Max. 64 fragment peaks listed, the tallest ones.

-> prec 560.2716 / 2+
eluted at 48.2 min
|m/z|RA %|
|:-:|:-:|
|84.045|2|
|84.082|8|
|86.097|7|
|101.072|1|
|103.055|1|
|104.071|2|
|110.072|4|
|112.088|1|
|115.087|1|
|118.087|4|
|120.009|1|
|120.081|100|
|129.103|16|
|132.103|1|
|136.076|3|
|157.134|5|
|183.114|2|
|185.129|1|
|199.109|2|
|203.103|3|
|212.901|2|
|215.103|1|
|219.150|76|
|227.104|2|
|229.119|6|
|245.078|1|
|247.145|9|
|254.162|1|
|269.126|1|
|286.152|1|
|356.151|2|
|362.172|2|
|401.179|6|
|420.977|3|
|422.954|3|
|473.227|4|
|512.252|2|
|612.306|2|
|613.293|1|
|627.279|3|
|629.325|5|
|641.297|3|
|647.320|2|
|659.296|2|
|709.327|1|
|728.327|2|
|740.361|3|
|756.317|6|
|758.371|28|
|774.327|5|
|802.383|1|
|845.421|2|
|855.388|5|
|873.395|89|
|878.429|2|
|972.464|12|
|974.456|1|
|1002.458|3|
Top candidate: FVDERPEEV
Conf.: very strong, 99%
Elemental formula: C49H74N12O18
Theoretical neutral mass: 1118.5244 Da
Error: +3.8 ppm
Protein: BUD13 homolog (BUD13, Q9BRD0)
Residues: 83-91
Protein's organism: Homo sapiens
Precursor neutral mass: 1118.529 Da
Stretches of unproven order: P6-E8
Interpreted peaks: {"imm(E-H2O)": 84.045, "imm(R-NH3)": 112.088, "y1": 118.087, "imm(F)": 120.081, "internal PE-CO": 199.109, "internal VD": 215.103, "a2": 219.150, "internal PE": 227.104, "y2-H2O": 229.119, "internal DE": 245.078, "b2": 247.145, "internal RP": 254.162, "internal ER": 286.152, "b3": 362.172, "internal DER": 401.179, "y4": 473.227, "internal ERPE": 512.252, "y5-NH3": 612.306, "y5": 629.325, "b5": 647.320, "y6-H2O": 740.361, "y6": 758.371, "y8": 972.464, "a8": 974.456, "b8": 1002.458}

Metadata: The sample was taken from Homo sapiens. Was there a digestion step? No, the peptides were measured without protease treatment. Acquisition instrument: orbitrap.